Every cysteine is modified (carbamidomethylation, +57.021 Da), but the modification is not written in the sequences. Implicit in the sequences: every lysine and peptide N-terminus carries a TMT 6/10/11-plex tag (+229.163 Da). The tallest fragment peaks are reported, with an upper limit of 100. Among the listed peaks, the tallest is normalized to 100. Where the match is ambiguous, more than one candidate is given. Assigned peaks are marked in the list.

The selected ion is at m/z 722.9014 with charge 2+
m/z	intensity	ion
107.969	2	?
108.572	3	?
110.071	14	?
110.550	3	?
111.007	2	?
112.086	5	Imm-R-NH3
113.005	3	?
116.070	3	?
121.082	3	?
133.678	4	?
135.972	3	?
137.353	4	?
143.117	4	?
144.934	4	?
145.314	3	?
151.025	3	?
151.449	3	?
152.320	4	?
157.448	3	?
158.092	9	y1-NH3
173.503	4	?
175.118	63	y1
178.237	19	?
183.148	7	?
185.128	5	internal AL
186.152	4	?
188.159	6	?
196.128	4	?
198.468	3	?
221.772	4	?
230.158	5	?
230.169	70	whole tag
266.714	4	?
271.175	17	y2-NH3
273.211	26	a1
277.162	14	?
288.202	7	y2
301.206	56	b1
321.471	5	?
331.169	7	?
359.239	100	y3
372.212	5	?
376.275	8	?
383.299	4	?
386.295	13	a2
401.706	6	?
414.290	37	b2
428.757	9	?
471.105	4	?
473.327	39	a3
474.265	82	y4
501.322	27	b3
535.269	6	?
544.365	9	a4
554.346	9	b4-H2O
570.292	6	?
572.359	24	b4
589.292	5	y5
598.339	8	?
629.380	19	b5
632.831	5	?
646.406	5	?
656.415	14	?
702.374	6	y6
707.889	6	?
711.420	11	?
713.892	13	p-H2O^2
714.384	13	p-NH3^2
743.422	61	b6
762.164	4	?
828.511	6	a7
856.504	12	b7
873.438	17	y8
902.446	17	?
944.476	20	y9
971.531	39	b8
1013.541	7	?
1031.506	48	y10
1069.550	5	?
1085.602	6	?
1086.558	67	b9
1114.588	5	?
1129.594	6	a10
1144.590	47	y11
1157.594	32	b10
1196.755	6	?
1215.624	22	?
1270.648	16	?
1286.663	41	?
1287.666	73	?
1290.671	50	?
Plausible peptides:
1. ALSAGNIDDALR - very strong, 99%
Molecular formula: C58[13C]4H106N17[15N]O21
Calculated monoisotopic mass: 1443.7884 Da
Error: -0.1 ppm
Share of listed intensity explained: 67%
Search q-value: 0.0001
Organism: Felis catus
Order not fixed by the main ion series: none

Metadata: The sample analysed here came from Felis catus. Recorded for this sample: material: kidney cortex. Protease for the digest: trypsin. Analysis was carried out on Orbitrap Fusion Lumos.